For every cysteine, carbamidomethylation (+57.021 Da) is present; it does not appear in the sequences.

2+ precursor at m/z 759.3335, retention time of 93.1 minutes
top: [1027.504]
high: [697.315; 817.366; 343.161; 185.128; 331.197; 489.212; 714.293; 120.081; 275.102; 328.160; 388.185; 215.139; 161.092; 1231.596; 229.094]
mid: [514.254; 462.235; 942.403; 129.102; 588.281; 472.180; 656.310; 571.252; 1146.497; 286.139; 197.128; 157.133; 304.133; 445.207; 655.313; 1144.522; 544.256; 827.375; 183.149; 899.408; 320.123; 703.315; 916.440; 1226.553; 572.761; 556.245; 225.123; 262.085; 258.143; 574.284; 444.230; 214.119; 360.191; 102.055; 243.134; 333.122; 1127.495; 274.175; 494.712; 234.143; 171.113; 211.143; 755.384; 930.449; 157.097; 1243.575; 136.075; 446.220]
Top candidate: ELEGFDISYDDSK
How sure: 90%
PTMs: none; Stretches of unproven order: E1-L2, G4-F5, S8-D11, S12-K13
Peak identities: 102.055 is a1 | 120.081 is imm F | 129.102 is y1-H2O | 136.075 is imm Y | 215.139 is a2 | 225.123 is b2-H2O | 234.143 is y2 | 243.134 is b2 | 714.293 is y6 | 827.375 is y7 | 942.403 is y8 | 1146.497 is y10

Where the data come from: Cleaved with trypsin. Note that fragmentation was by HCD.